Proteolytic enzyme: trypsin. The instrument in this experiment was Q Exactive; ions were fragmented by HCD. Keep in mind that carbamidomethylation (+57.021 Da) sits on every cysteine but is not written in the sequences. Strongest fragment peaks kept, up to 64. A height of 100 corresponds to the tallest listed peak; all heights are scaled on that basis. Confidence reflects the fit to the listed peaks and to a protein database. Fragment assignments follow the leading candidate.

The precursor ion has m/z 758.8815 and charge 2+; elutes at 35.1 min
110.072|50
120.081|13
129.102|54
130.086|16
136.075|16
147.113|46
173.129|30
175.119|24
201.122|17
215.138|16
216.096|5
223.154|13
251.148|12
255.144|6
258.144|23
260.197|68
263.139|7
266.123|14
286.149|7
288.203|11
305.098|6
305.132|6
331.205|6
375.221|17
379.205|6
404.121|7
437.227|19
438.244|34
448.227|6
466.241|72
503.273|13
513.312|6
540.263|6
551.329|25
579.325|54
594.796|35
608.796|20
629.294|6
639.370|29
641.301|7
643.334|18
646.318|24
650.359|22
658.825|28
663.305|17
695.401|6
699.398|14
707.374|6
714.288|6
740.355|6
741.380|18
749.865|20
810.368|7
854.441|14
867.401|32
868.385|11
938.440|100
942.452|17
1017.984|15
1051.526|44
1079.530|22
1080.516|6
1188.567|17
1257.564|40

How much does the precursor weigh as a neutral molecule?
In daltons, 1515.748, from (m/z − 1.00728) × 2.

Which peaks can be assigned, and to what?
y9+ 938.440
b5+ 466.241
y2+ 260.197
b6+ 579.325
y1-H2O+ 129.102
H immonium 110.072
y1+ 147.113
y10+ 1051.526
b13+ 1257.564
y11++ 594.796
a5+ 438.244
y8+ 867.401
a2+ 173.129
y13++ 658.825
a6+ 551.329
b3+ 258.144
b7+ 650.359
precursor-H2O++ 749.865
b2+ 201.122
y11+ 1188.567
y3+ 375.221
y6+ 663.305
y1-NH3+ 130.086
internal GAH 266.123
b9+ 854.441
internal HI-CO 223.154
F immonium 120.081
y5+ 503.273
internal HI 251.148
internal CGAD 404.121
y7+ 810.368
b8+ 707.374
b5-H2O+ 448.227
b13++ 629.294
internal LGAH 379.205

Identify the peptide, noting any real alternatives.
{"SLGAHIAGFCGADLK": 0.99}